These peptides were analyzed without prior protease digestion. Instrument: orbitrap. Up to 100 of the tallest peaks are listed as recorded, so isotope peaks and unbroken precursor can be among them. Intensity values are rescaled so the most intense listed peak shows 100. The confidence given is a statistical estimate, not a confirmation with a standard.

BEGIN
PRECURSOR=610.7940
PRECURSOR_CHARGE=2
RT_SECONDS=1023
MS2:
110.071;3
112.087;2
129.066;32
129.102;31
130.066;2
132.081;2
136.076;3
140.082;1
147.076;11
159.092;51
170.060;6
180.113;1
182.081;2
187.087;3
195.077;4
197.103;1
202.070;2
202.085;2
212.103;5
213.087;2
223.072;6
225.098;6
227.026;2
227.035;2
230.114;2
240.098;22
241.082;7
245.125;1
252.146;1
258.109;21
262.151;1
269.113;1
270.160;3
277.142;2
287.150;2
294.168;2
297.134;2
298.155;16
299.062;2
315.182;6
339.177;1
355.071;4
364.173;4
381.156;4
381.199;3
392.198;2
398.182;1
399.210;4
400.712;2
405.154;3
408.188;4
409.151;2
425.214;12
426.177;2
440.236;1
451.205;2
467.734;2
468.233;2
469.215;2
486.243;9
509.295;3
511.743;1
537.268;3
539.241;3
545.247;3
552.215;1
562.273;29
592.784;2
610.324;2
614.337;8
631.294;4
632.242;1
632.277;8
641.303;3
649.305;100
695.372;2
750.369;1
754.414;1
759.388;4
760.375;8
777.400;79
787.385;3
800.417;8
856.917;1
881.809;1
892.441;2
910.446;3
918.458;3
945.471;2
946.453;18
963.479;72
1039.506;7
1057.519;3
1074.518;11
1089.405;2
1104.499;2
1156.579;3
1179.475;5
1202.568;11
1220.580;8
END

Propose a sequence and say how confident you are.
EQWKSHRSY, probability 99%

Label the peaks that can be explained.
649.305 y5, 777.400 y6, 963.479 y7, 159.092 Imm-W, 562.273 y4, 240.098 b2-H2O, 258.109 b2, 946.453 y7-NH3, 425.214 y3, 1074.518 y8-NH3, 760.375 y6-NH3, 1220.580 p, 632.277 y5-NH3, 241.082 b2-NH3, 1039.506 b8, 315.182 int. WK, 225.098 int. SH, 759.388 y6-H2O, 408.188 y3-NH3, 631.294 y5-H2O, 136.076 Imm-Y, 381.199 int. SHR, 545.247 y4-NH3, 509.295 int. KSHR, 110.071 Imm-H, 537.268 y8-H2O 2+, 641.303 b5-H2O, 468.233 int. SHRS, 230.114 a2, 467.734 b7-H2O 2+, 945.471 y7-H2O, 426.177 b3-H2O, 112.087 Imm-R-NH3, 294.168 int. HR, 182.081 y1, 197.103 int. SH-CO, 511.743 b8-NH3 2+, 269.113 y2

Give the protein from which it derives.
Immunoglobulin lambda-1 light chain (P0DOX8), residues 187 to 195 (shared; other genes: 5).

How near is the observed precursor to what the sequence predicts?
Error in ppm: 0.0 (calculated m/z 610.7940).

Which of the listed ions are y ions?
y1, y2, y3, y4, y5, y6 and y7.